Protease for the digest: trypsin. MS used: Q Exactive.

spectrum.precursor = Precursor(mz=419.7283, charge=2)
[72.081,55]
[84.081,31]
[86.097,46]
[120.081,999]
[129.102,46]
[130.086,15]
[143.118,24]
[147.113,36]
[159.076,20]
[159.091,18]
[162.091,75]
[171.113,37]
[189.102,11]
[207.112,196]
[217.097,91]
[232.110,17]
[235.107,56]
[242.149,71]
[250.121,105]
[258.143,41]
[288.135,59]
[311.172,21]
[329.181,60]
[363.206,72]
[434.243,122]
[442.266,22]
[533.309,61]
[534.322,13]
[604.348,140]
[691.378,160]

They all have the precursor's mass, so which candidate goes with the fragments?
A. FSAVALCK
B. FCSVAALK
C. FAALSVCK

(A)
A count of matched b and y ions gives 8 for A, 2 for B and 3 for C.

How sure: almost certain
Interpreted peaks:
147.113: y1
250.121: y2
363.206: y3
434.243: y4
533.309: y5
604.348: y6
691.378: y7
235.107: b2
129.102: y1-H2O
130.086: y1-NH3
232.110: y2-H2O
217.097: b2-H2O
288.135: b3-H2O
207.112: a2
143.118: AV-CO internal
159.076: SA internal
171.113: AV internal
242.149: AVA internal
258.143: SAV internal
329.181: SAVA internal
72.081: imm V
84.081: imm K-NH3
86.097: imm L/I
120.081: imm F